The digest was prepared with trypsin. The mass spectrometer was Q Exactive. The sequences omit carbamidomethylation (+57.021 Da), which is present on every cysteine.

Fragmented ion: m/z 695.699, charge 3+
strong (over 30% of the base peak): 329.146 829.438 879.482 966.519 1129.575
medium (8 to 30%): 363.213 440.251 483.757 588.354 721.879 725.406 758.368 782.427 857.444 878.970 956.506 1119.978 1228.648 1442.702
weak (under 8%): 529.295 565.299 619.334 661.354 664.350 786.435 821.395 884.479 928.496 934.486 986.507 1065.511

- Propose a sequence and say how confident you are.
  NDVVSKDVVYSPGHNLSVR (0.99)

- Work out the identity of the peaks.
    329.146 b3
  363.213 y6^2
  440.251 y8^2
  483.757 y9^2
  565.299 y10^2
  588.354 y5
  664.350 y12^2
  721.879 y13^2
  725.406 y6
  758.368 b7
  782.427 y7
  829.438 y15^2
  857.444 b8
  878.970 y16^2
  879.482 y8
  928.496 y17^2
  956.506 b9
  966.519 y9
  1129.575 y10
  1228.648 y11

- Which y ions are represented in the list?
  y5, y6, y7, y8, y9, y10, y11, y12, y13, y15, y16 and y17.